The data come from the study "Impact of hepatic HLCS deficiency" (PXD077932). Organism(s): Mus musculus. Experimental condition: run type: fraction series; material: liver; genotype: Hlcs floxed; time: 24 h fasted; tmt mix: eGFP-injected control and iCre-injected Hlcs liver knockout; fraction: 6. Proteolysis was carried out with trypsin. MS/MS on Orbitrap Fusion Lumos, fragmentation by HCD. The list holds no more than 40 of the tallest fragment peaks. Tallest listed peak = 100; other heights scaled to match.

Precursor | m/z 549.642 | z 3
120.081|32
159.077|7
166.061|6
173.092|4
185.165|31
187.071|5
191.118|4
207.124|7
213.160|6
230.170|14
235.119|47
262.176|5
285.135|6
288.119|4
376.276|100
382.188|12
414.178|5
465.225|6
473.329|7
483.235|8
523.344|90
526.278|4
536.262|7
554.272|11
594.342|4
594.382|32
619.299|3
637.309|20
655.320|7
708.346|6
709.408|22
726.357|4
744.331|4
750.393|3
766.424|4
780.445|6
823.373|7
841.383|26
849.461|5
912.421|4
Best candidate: VIPHFTATADAFK(tmt) (99%)
Modified residues: a TMT 6/10/11-plex tag on K13
Share of listed intensity explained: 80%
Cleavages seen: 8 of 12
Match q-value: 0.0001
Protein match: Protein disulfide-isomerase A5 (Pdia5, Q921X9)
Residues: 430-442
Taxon: Mus musculus
Marked peaks:
Imm-F 120.081
int AD-CO 159.077
int TA 173.092
a2 185.165
int AD 187.071
int PH-CO 207.124
b2 213.160
intact tag 230.170
int PH 235.119
y2 2+ 262.176
int HF 285.135
int TAD 288.119
y1 376.276
int PHF 382.188
int PHFT 483.235
y2 523.344
int PHFTA 554.272
b5 594.342
y3 594.382
int PHFTAT 655.320
y4 709.408
b7 766.424
y5 780.445
b8-H2O 849.461